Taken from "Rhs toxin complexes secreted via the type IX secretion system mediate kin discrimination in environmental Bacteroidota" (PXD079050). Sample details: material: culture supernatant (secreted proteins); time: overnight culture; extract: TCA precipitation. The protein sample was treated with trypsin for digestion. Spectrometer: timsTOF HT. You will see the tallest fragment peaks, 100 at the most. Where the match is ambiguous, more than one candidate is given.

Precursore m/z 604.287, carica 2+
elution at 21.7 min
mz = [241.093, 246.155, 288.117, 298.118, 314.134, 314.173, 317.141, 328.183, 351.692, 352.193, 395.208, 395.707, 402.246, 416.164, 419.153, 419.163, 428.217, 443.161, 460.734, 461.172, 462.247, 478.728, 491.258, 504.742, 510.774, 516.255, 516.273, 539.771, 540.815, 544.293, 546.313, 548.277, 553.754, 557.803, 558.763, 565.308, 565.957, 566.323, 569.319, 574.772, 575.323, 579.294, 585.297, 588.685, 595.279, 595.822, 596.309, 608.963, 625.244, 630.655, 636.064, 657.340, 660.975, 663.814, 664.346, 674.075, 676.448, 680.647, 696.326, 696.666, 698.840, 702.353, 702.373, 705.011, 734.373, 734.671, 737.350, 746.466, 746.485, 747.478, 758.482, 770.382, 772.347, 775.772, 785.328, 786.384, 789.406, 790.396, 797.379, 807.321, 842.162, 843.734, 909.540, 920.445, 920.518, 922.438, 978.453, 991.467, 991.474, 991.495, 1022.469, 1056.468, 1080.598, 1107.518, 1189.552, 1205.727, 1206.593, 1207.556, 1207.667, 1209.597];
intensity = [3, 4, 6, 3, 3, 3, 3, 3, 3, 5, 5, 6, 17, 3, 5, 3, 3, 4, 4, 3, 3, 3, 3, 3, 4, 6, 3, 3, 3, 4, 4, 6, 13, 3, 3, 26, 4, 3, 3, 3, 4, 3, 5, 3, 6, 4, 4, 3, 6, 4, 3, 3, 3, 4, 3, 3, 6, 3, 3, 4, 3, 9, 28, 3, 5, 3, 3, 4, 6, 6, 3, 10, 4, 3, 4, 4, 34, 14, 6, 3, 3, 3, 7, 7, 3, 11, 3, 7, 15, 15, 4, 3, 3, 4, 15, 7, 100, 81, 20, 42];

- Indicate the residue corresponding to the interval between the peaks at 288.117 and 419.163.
  The match is methionine (M): gap 131.046, residue mass 131.040.

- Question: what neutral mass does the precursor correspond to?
  With 1.00728 as the proton mass, (m/z − 1.00728) × 2 = 1206.559 Da.

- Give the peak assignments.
  y2 = 246.155 | y4 = 402.246 | y5 = 565.308 | y6 = 702.373 | y6++ = 351.692 | y7 = 789.406 | y7++ = 395.208 | y8 = 920.445 | y9 = 991.474 | y10++ = 553.754 | b3 = 288.117 | b4 = 419.163 | y5-NH3 = 548.277 | b6-H2O = 625.244 | precursor-H2O++ = 595.279 | precursor = 1207.556

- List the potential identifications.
  TDAMSHYGVAR
Certainty: almost certain

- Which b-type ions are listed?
  b3 and b4.

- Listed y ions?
  y2, y4, y5, y6, y7, y8, y9 and y10.

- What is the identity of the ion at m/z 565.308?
  That peak, m/z 565.308, is y5: the last 5 residues (YGVAR), charge 1+.